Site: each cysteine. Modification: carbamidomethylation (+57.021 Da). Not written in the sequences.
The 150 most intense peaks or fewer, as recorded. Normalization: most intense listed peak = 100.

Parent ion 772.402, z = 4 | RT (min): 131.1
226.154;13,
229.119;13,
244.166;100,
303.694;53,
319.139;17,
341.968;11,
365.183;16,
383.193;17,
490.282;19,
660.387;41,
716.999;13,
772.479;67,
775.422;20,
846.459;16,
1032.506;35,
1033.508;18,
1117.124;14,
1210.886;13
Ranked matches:
  LFAKIENQQGIDNIDEIIDAADGIMIAR - 60%
Peak assignments: 490.282 y(4), 660.387 y(6), 775.422 y(7), 846.459 y(8), 1032.506 y(10), 1033.508 y(10) isotope

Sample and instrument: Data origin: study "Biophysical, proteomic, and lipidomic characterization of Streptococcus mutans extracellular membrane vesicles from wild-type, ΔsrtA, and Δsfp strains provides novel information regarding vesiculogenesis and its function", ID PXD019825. The sample was prepared from Streptococcus mutans serotype C. Sample details: material: cytoplasmic membrane; medium: Terleckyj defined medium; genotype: sfp deletion. Enzyme used for proteolysis: trypsin. For these measurements the instrument was Q Exactive HF.